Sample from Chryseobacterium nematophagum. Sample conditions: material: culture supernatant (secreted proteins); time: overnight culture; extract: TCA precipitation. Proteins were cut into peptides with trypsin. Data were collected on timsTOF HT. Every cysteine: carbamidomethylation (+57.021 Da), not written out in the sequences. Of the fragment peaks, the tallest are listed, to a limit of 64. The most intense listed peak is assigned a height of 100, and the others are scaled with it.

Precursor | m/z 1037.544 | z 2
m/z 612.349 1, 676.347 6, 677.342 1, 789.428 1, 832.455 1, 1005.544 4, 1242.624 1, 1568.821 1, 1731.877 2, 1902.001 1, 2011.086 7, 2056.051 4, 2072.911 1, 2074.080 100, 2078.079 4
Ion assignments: {"y6+": 676.347, "y7+ +I": 789.428, "y11+": 1242.624, "y14+ +VNL": 1568.821, "y15+ +Y": 1731.877, "y17+ +AV": 1902.001, "b8+": 832.455, "y6-CH4SO+": 612.349, "prec-CH4SO++": 1005.544, "prec+": 2074.080}
Top hit: TAAVYVNLHSTQIPSGLM(ox)R
Chance of being right: 90%
Formula: C90H148N26O28S
Calculated monoisotopic mass: 2073.0677 Da
Intensity explained: 87%
Bond coverage: 6 of 18
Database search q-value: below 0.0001